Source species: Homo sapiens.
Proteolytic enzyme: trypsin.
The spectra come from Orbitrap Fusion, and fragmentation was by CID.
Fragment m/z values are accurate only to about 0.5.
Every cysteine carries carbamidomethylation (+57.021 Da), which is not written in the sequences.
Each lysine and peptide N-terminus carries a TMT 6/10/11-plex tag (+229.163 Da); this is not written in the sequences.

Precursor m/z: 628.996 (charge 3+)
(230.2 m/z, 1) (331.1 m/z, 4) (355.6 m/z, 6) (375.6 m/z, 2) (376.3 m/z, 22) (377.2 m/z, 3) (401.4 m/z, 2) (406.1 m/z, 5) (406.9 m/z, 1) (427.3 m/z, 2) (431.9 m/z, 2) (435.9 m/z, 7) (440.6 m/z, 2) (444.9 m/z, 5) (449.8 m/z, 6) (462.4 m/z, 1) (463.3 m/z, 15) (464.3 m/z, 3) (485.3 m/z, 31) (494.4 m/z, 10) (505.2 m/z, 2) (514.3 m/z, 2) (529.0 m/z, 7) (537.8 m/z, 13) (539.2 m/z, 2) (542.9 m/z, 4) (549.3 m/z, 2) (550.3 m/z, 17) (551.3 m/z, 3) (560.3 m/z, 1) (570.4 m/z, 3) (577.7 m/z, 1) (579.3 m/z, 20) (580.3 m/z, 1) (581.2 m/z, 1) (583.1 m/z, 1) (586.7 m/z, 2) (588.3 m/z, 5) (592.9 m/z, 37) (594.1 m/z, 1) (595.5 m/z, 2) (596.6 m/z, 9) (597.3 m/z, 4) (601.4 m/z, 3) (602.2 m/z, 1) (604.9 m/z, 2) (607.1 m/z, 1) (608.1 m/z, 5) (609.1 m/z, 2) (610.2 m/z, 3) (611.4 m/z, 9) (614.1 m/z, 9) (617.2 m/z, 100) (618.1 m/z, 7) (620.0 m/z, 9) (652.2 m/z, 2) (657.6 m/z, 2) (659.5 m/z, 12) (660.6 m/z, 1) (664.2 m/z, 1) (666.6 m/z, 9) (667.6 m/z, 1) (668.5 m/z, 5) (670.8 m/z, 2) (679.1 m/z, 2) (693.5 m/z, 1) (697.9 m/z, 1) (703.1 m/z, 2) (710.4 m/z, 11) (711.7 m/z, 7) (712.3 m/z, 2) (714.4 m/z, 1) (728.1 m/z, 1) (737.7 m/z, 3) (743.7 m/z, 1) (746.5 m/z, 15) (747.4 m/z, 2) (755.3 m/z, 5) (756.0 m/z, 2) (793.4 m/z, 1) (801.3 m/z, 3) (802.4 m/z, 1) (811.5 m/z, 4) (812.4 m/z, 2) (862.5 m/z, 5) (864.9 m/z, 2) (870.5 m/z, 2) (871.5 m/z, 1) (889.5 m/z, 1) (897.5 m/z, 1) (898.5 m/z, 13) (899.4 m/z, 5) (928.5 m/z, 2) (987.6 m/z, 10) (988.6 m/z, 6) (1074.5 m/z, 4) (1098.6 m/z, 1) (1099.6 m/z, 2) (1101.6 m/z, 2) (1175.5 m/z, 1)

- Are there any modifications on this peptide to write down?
  None to report.

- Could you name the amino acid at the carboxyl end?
  Residue: lysine (K).

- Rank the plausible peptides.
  {"TPTSGQSVSTCSSK": "99%"}

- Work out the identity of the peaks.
  331.1 (b1); 376.3 (y1); 377.2 (y1 isotope); 444.9 (b7(2+)); 449.8 (y6(2+)); 463.3 (y2); 464.3 (y2 isotope); 485.3 (b8-H2O(2+)); 494.4 (b8(2+)); 537.8 (b9(2+)); 542.9 (y8(2+)); 550.3 (y3); 551.3 (y3 isotope); 579.3 (b10-H2O(2+)); 659.5 (b11-H2O(2+)); 668.5 (b11(2+)); 710.4 (y4); 746.5 (b13-H2O(2+)); 755.3 (b13(2+)); 801.3 (b6); 802.4 (b6 isotope); 811.5 (y5); 812.4 (y5 isotope); 898.5 (y6); 899.4 (y6 isotope); 987.6 (b8); 988.6 (b8 isotope); 1074.5 (b9)

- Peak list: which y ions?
  y1, y2, y3, y4, y5, y6 and y8.

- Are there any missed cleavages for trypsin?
  The peptide contains none.